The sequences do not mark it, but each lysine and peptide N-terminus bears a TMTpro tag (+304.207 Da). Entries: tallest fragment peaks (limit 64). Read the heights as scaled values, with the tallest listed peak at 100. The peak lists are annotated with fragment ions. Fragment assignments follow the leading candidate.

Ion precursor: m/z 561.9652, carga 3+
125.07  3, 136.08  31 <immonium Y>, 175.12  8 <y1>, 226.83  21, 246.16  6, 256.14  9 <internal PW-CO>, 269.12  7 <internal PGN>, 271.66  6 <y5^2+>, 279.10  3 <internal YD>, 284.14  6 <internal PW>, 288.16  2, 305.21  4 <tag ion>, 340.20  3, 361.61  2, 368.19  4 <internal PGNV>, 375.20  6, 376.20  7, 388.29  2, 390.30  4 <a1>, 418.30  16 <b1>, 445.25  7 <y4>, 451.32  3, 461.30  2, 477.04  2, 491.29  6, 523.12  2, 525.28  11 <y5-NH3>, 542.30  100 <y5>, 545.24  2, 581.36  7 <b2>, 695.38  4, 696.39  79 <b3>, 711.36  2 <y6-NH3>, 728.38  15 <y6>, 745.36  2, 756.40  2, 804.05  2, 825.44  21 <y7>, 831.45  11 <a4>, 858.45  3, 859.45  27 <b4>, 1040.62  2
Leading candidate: LYDYPWPGNVR, probability 0.99
PTMs: only the fixed ones
Chemical formula: C74[13C]7H115N17[15N]2O20
Theoretical neutral mass: 1682.8741 Da
Error: -0.2 ppm
Explained intensity: 82%
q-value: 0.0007
Protein match: Nitrogen fixation specific regulatory protein NifA (nifA, Q6MRD2)
Species: Bdellovibrio bacteriovorus
Measured neutral mass: 1682.874 Da
Order taken from the database: G8-V10

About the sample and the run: The sample was prepared from Bdellovibrio bacteriovorus HD100. Recorded for this sample: strain: HD100 and K-12 MG1655; material: cell pellet; genotype: wild type; medium: Ca/HEPES buffer. Protein digestion was performed with trypsin. Instrument of acquisition: Orbitrap Fusion Lumos.